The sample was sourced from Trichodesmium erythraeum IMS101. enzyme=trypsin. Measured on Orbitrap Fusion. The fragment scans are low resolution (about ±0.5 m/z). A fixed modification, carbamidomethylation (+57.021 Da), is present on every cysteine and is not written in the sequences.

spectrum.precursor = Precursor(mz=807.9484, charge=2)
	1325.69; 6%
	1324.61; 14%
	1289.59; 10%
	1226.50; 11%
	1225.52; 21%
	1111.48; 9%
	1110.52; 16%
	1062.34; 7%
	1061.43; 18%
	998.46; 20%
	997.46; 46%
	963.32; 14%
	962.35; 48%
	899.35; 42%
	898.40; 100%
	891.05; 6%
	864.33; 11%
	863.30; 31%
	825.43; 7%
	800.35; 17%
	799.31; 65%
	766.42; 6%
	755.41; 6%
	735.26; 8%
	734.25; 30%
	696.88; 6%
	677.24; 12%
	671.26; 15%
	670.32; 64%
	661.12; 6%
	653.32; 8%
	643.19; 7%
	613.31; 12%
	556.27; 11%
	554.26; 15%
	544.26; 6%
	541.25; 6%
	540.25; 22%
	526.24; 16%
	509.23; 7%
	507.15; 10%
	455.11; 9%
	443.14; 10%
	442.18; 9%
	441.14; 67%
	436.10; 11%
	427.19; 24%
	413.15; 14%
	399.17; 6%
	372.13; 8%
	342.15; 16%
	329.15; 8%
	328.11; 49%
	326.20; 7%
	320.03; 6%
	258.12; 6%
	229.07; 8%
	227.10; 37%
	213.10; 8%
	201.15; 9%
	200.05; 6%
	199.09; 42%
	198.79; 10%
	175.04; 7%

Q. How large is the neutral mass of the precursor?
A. 1613.882 Da, i.e. (m/z − 1.00728) × 2.

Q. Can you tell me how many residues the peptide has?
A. Residue count: 15.

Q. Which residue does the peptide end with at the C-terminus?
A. R, that is, arginine.

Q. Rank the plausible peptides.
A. LIVDLVVEGGLANM[+15.9949]R
Confidence: 99%

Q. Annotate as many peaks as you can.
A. 175.04: y1; 199.09: a2; 227.10: b2; 326.20: b3; 413.15: a4; 436.10: y3; 441.14: b4; 442.18: b4 M+1; 507.15: y4; 526.24: a5; 554.26: b5; 653.32: b6; 677.24: y6; 734.25: y7; 735.26: y7 M+1; 799.31: precursor-H2O^2; 863.30: y8; 864.33: y8 M+1; 962.35: y9; 963.32: y9 M+1; 1061.43: y10; 1062.34: y10 M+1; 1289.59: y12

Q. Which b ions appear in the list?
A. b2, b3, b4, b5 and b6.

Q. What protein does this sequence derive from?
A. Ketol-acid reductoisomerase (NADP(+)) (ilvC, Q10WP7), residues 234 to 248.

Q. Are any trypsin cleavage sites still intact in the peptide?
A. None were missed.

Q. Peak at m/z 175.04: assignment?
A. m/z 175.04 corresponds to y1, i.e. the last residue (R), charge 1+.